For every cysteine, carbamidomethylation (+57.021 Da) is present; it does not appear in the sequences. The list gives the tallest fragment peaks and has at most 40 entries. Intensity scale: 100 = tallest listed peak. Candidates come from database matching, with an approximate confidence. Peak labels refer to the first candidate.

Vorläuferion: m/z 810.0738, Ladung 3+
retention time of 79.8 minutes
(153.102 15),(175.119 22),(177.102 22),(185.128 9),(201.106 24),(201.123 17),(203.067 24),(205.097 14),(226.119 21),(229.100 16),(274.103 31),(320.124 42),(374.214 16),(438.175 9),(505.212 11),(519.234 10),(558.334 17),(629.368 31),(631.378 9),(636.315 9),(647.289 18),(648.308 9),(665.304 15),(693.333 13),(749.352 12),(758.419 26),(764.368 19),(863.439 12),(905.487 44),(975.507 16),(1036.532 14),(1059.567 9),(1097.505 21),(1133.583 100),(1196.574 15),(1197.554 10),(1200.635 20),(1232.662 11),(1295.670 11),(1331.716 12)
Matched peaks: [(175.119, "y1"), (177.102, "a2"), (185.128, "IA internal"), (201.106, "PM-CO internal"), (205.097, "b2"), (229.100, "PM internal"), (320.124, "b3"), (374.214, "y3"), (438.175, "EGHN internal"), (505.212, "PMFE internal"), (558.334, "y5"), (629.368, "y6"), (647.289, "PMFEAA internal"), (758.419, "y7"), (905.487, "y8"), (1036.532, "y9"), (1097.505, "b11"), (1133.583, "y10"), (1196.574, "b12"), (1232.662, "y11"), (1331.716, "y12")]
Likeliest peptide: GFDIAGVEGHNVVPMFEAALAQR
Conf.: secure
Lower-ranked matches: n/a
PTMs: none | Error: -0.4 ppm | Share of listed intensity explained: 64% | Cleavages seen: 12 of 22 | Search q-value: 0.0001 | From protein: Phosphotransferase (MMYC01_204572, A0A175W621) | Protein positions: 168-190 | Organism: Madurella mycetomatis | Residues whose order the peaks leave open: G1-F2, I4-N11, A19-L20, A21-Q22

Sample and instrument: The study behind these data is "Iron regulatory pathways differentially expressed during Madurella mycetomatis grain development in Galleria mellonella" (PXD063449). Biological source: Madurella mycetomatis. Conditions of this sample: strain: MM55; material: mycelia; treatment: iron limitation; time: 7 days; medium: iron-deplete yeast nitrogen base with glucose and glutamine, pH 6.5; extract: SDS lysate, FASP tryptic digest. Cleaved with trypsin. The peptide ions were fragmented by HCD; the mass spectrometer was Q Exactive.